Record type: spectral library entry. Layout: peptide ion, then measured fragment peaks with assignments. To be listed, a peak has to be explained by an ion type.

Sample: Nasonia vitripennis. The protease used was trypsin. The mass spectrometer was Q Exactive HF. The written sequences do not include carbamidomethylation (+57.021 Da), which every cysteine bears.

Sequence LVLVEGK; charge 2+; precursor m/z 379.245
productMz = 72.081 | y = 207 | ion = imm. V
productMz = 84.081 | y = 46 | ion = imm. K-NH3
productMz = 86.097 | y = 999 | ion = imm. L/I
productMz = 129.102 | y = 87 | ion = y1-H2O
productMz = 130.086 | y = 26 | ion = y1-NH3
productMz = 147.113 | y = 64 | ion = y1
productMz = 185.165 | y = 854 | ion = a2
productMz = 186.123 | y = 33 | ion = y2-H2O
productMz = 204.134 | y = 207 | ion = y2
productMz = 213.159 | y = 298 | ion = b2
productMz = 315.165 | y = 165 | ion = y3-H2O
productMz = 333.176 | y = 194 | ion = y3
productMz = 342.203 | y = 22 | ion = int(LVE)
productMz = 432.244 | y = 110 | ion = y4
productMz = 545.329 | y = 404 | ion = y5
P(correct): 99%

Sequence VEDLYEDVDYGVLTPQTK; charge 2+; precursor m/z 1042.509
productMz = 147.112 | y = 19 | ion = y1
productMz = 201.123 | y = 101 | ion = a2
productMz = 226.118 | y = 71 | ion = int(PQ)
productMz = 229.118 | y = 139 | ion = b2
productMz = 245.076 | y = 46 | ion = int(ED)
productMz = 248.160 | y = 78 | ion = y2
productMz = 249.160 | y = 28 | ion = int(LY-CO)
productMz = 277.153 | y = 37 | ion = int(LY)
productMz = 293.112 | y = 49 | ion = int(YE)
productMz = 327.166 | y = 64 | ion = int(TPQ)
productMz = 340.149 | y = 21 | ion = int(EDL-H2O)
productMz = 344.144 | y = 529 | ion = b3
productMz = 358.160 | y = 78 | ion = int(EDL)
productMz = 376.219 | y = 24 | ion = y3
productMz = 392.181 | y = 64 | ion = int(DLY)
productMz = 406.196 | y = 18 | ion = int(LYE)
productMz = 408.139 | y = 57 | ion = int(YED)
productMz = 429.233 | y = 138 | ion = a4
productMz = 455.260 | y = 59 | ion = y4-H2O
productMz = 457.227 | y = 124 | ion = b4
productMz = 473.271 | y = 999 | ion = y4
productMz = 507.206 | y = 54 | ion = int(YEDV)
productMz = 521.221 | y = 95 | ion = int(EDLY)
productMz = 556.309 | y = 52 | ion = y5-H2O
productMz = 574.318 | y = 273 | ion = y5
productMz = 592.298 | y = 54 | ion = a5
productMz = 620.293 | y = 85 | ion = b5
productMz = 669.394 | y = 29 | ion = y6-H2O
productMz = 687.402 | y = 187 | ion = y6
productMz = 721.334 | y = 22 | ion = a6
productMz = 749.335 | y = 42 | ion = b6
productMz = 786.471 | y = 63 | ion = y7
productMz = 843.492 | y = 248 | ion = y8
productMz = 846.350 | y = 24 | ion = b7-H2O
productMz = 864.363 | y = 73 | ion = b7
productMz = 963.431 | y = 22 | ion = b8
productMz = 1006.555 | y = 186 | ion = y9
productMz = 1078.456 | y = 33 | ion = b9
productMz = 1103.564 | y = 20 | ion = y10-H2O
productMz = 1104.546 | y = 19 | ion = y10-NH3
productMz = 1121.581 | y = 311 | ion = y10
productMz = 1220.650 | y = 127 | ion = y11
productMz = 1298.549 | y = 22 | ion = b11
productMz = 1335.676 | y = 226 | ion = y12
productMz = 1446.713 | y = 45 | ion = y13-H2O
productMz = 1447.698 | y = 34 | ion = y13-NH3
productMz = 1464.718 | y = 269 | ion = y13
productMz = 1609.771 | y = 25 | ion = y14-H2O
productMz = 1627.783 | y = 198 | ion = y14
productMz = 1740.881 | y = 20 | ion = y15
productMz = 1855.893 | y = 30 | ion = y16
P(correct): 99%

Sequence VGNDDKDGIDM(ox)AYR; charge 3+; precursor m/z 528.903
productMz = 129.102 | y = 999 | ion = a2
productMz = 136.075 | y = 208 | ion = imm. Y
productMz = 157.097 | y = 73 | ion = b2
productMz = 175.119 | y = 324 | ion = y1
productMz = 338.181 | y = 70 | ion = y2
productMz = 409.217 | y = 79 | ion = y3
productMz = 492.256 | y = 157 | ion = y4-CH4SO
productMz = 556.251 | y = 165 | ion = y4
productMz = 607.281 | y = 200 | ion = y5-CH4SO
productMz = 671.281 | y = 257 | ion = y5
productMz = 714.800 | y = 56 | ion = y12++
productMz = 734.802 | y = 89 | ion = y13-NH3++
productMz = 743.320 | y = 198 | ion = y13++
productMz = 777.387 | y = 87 | ion = y7-CH4SO
productMz = 841.381 | y = 159 | ion = y7
productMz = 892.415 | y = 277 | ion = y8-CH4SO
productMz = 956.409 | y = 59 | ion = y8
P(correct): 99%